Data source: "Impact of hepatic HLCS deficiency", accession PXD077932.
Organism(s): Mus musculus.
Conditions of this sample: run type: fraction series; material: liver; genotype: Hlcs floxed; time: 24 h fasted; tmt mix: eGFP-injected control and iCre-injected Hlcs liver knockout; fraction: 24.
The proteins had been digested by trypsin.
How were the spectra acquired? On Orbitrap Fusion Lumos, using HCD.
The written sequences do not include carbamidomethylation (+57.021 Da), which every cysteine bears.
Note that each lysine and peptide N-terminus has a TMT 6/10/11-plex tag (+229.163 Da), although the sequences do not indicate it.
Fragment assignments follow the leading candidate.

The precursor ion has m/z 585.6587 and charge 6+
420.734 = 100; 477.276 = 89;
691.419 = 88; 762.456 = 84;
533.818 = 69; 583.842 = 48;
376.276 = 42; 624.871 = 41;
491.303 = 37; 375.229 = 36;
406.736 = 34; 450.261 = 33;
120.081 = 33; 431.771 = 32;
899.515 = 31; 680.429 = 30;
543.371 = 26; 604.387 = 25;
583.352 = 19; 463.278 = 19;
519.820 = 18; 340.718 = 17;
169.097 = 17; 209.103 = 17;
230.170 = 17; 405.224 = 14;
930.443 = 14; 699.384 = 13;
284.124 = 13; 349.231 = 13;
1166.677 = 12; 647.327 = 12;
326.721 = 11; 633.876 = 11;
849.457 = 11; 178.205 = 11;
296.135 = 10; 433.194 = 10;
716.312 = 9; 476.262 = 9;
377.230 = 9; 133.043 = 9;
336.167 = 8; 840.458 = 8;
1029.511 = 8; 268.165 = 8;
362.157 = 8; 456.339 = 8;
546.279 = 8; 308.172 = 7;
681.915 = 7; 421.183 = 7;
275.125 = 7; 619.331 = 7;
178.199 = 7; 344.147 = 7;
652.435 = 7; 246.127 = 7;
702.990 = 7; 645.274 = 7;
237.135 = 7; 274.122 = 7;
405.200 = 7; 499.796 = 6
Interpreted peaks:
- y1, 376.276
- y2, 491.303
- y3, 604.387
- y4, 691.419
- y5, 762.456
- y6, 899.515
- y6++, 450.261
- y7++, 499.796
- y9, 1166.677
- y9++, 583.842
- y14++, 849.457
- b2, 456.339
- b3, 543.371
- b4, 680.429
- b4++, 340.718
- b5, 840.458
- b5++, 420.734
- b6++, 477.276
- b7++, 533.818
- b8++, 583.352
- b9++, 633.876
- y11-NH3++, 699.384
- b9-H2O++, 624.871
- a4, 652.435
- internal PA, 169.097
- internal HA, 209.103
- internal VH, 237.135
- internal CL-CO, 246.127
- internal PAV, 268.165
- internal CL, 274.122
- internal HH, 275.125
- internal PAD, 284.124
- internal ASH, 296.135
- internal AVH, 308.172
- internal SHH-H2O, 344.147
- internal SHH, 362.157
- internal PAVH, 405.224
- internal HPAD, 421.183
- internal ASHH, 433.194
- internal PAVHA, 476.262
- immonium F, 120.081
- immonium C(cam), 133.043
- whole tag, 230.170
Possible peptides:
- LLSHCLLVTLASHHPADFTPAVHASLDK [99%]
Modified residues: only the fixed ones; Elemental formula: C153[13C]8H256N40[15N]2O43S; Explained intensity: 79%; Cleavages seen: 17 of 27; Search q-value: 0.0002; Neutral mass: 3507.909 Da